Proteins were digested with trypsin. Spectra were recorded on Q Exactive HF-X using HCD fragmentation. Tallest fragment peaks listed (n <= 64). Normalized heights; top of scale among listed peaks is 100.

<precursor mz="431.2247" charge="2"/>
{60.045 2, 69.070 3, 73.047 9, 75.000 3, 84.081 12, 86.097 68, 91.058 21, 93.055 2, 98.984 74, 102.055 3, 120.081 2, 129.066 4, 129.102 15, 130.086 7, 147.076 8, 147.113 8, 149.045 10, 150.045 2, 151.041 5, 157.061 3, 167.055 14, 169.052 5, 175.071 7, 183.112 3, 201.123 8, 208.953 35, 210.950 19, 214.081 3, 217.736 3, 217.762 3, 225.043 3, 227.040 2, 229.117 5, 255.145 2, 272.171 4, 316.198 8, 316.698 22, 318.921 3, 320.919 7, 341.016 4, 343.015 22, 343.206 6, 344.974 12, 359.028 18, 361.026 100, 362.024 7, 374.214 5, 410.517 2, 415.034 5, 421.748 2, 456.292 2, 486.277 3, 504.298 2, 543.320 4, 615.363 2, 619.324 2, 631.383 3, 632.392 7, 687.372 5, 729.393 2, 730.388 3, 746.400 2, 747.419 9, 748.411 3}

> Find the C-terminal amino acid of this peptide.
Arginine (R).

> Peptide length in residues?
9 residues long.

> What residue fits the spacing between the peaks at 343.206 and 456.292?
The gap is 113.086, which matches leucine or isoleucine (L/I), residue mass 113.084.

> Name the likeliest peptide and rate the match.
SSGSSLAPR
Confidence: 99%

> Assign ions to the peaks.
y2 272.171
y3 343.206
y4 456.292
y5 543.320
y7 687.372
b2 175.071
y2-NH3 255.145
b2-H2O 157.061
b3-H2O 214.081
a1 60.045
a2 147.076
L/I immonium 86.097

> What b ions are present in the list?
b2.

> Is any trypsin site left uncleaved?
Count: 0.

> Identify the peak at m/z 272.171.
At m/z 272.171 the ion is y2, which denotes the last 2 residues (PR), charge 1+.